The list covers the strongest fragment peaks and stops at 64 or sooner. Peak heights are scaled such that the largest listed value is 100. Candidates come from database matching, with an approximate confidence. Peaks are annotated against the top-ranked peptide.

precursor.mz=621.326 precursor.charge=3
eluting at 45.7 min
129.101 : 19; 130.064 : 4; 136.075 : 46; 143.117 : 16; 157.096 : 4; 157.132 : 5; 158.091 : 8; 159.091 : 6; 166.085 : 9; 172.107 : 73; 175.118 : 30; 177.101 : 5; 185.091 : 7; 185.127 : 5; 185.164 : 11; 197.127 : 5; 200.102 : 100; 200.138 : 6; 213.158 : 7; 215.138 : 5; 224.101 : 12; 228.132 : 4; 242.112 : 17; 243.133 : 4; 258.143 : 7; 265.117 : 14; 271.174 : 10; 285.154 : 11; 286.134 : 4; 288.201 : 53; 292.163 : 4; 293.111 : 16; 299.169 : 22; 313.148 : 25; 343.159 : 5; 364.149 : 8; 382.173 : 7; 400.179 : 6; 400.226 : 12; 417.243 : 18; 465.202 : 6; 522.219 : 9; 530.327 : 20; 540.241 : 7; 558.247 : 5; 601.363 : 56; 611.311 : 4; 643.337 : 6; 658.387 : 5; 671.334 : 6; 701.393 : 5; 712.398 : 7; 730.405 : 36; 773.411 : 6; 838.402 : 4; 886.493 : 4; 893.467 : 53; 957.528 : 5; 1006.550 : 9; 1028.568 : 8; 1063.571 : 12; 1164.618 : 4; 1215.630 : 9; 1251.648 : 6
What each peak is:
175.118 y1
288.201 y2
417.243 y3
530.327 y4
601.363 y5
730.405 y6
893.467 y7
1006.550 y8
1063.571 y9
1164.618 y10
1251.648 y11
200.102 b2
299.169 b3
611.311 b7
158.091 y1-17
712.398 y6-18
838.402 b10-18
172.107 a2
271.174 a3
157.096 int. PS-28
157.132 int. AL-28
185.091 int. PS
185.127 int. AL
197.127 int. VP
215.138 int. LE-28
224.101 int. PSG-18
242.112 int. PSG
243.133 int. LE
265.117 int. YE-28
293.111 int. YE
313.148 int. PSGA
364.149 int. YEA
400.179 int. PSGAS
136.075 imm Y
Best hit: [+57.0215]-AAVPSGASTGIYEALELR, 0.70

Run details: Recorded for this sample: genotype: wild type. The digesting enzyme was trypsin. The peptide ions were fragmented by HCD.